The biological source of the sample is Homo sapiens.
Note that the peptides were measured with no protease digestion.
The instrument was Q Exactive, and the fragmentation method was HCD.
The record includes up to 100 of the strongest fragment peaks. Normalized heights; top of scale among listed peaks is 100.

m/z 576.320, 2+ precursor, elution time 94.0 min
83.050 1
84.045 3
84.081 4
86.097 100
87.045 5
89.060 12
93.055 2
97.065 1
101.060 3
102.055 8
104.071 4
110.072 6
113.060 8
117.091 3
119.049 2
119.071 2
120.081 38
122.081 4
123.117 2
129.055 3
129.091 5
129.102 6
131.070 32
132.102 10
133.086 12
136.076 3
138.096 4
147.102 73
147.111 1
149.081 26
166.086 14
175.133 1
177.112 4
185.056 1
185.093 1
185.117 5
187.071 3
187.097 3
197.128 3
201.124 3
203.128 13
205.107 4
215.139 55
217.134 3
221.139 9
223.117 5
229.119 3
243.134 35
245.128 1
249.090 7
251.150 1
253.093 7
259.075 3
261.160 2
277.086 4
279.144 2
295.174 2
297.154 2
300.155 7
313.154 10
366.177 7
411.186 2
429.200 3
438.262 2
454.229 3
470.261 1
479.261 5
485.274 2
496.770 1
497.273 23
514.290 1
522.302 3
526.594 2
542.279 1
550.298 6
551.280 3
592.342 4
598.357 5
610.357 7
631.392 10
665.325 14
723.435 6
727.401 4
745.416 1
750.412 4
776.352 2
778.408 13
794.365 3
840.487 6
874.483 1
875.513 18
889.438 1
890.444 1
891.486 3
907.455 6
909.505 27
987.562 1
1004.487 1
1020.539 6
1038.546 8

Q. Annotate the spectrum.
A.
  132.10 y1 +L
  497.27 y4 +HDL
  610.36 y5 +I
  723.44 y6 +L
  909.51 y8 +GE
  1038.55 y9 +E
  243.13 b2 +LE
  300.16 b3 +G
  429.20 b4 +E
  542.28 b5 +L
  907.46 b8 +IHD
  454.23 b8++
  1020.54 b9 +L
  479.26 y4-H2O
  592.34 y5-H2O
  891.49 y8-H2O
  411.19 b4-H2O
  889.44 b8-H2O
  215.14 a2
  514.29 a5
  366.18 int(IHD)
  84.05 E-H2O immonium
  86.10 L/I immonium
  102.06 E immonium
  110.07 H immonium
  890.44 b8-H2O 13C

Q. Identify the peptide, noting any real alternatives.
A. LEGELIHDLL
P(correct): 99%

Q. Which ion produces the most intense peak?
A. m/z 86.097 is due to L/I immonium, that is, the immonium ion of leucine or isoleucine.

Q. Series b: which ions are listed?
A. b2, b3, b4, b5, b8 and b9.

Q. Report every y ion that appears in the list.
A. y1, y4, y5, y6, y8 and y9.